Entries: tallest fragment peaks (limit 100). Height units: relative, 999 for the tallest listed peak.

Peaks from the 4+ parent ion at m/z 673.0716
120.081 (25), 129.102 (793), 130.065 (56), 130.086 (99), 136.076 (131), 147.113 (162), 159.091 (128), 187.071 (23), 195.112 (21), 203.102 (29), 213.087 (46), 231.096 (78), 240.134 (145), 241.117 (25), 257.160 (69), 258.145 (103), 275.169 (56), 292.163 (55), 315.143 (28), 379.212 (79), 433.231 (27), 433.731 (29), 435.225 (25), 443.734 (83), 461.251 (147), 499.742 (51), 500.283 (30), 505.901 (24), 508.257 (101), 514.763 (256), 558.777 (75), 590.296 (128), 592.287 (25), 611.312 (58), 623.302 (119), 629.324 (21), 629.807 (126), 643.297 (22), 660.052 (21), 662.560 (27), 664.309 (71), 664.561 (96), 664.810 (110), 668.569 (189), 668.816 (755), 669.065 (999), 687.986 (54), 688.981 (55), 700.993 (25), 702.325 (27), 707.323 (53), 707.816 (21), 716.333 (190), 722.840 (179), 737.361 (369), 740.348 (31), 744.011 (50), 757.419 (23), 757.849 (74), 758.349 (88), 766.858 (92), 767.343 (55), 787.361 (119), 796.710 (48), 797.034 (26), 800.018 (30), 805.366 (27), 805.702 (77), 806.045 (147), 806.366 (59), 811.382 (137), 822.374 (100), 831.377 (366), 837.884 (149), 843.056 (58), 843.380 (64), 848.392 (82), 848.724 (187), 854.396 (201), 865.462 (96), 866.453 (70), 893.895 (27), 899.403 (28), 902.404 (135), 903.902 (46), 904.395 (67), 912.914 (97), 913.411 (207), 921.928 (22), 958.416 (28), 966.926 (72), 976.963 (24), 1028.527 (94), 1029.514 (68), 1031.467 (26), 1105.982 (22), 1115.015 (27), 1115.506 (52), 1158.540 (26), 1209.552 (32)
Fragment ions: imm. F (120.08), y1-H2O (129.10), y1-NH3 (130.09), imm. Y (136.08), y1 (147.11), imm. W (159.09), EG internal (187.07), ET-CO internal (203.10), ET-H2O internal (213.09), ET internal (231.10), b2-H2O (240.13), b2-NH3 (241.12), y2-H2O (257.16), b2 (258.15), y2 (275.17), YK internal (292.16), WQ internal (315.14), b6 2+ (379.21), y6 2+ (433.23), y6 2+ isotope (433.73), b7-NH3 2+ (435.23), b7 2+ (443.73), y3 (461.25), b8-NH3 2+ (499.74), b4 (500.28), b8 2+ (508.26), y7 2+ (514.76), b9 2+ (558.78), y4 (590.30), b5-H2O (611.31), b10 2+ (623.30), b5 (629.32), y9 2+ (629.81), b11-NH3 2+ (643.30), prec-H2O 4+ (668.57), prec-NH3 4+ (668.82), prec-NH3 4+ isotope (669.07), b12-H2O 2+ (707.32), b12-NH3 2+ (707.82), b12 2+ (716.33), y11 2+ (722.84), y5 (737.36), b6 (757.42), b13-H2O 2+ (757.85), b13-NH3 2+ (758.35), b13 2+ (766.86), y12 2+ (787.36), b19 3+ (805.70), y19 3+ (811.38), b14-H2O 2+ (822.37), b14 2+ (831.38), y13 2+ (837.88), b20 3+ (848.39), b20 3+ isotope (848.72), y20 3+ (854.40), y6 (865.46), y14-NH3 2+ (893.90), y14 2+ (902.40), b15-H2O 2+ (903.90), b15-NH3 2+ (904.40), b15 2+ (912.91), b15 2+ isotope (913.41), y15-NH3 2+ (958.42), y15 2+ (966.93), b16 2+ (976.96), y7 (1028.53), b18 2+ (1115.02)
Sequences that fit:
  KENKEKEETEGETEYKFEWQK - near certain
PTMs: none
Chemical formula: C118H177N29O43
Theoretical neutral mass: 2688.2555 Da
Precursor error: +0.7 ppm
Cleavages seen: 18 of 20
From protein: Corepressor interacting with RBPJ 1 (CIR1, Q86X95)
Organism: Homo sapiens
Precursor neutral mass: 2688.257 Da

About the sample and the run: Sample organism: Homo sapiens. Proteolysis: trypsin. The fragments were produced by HCD.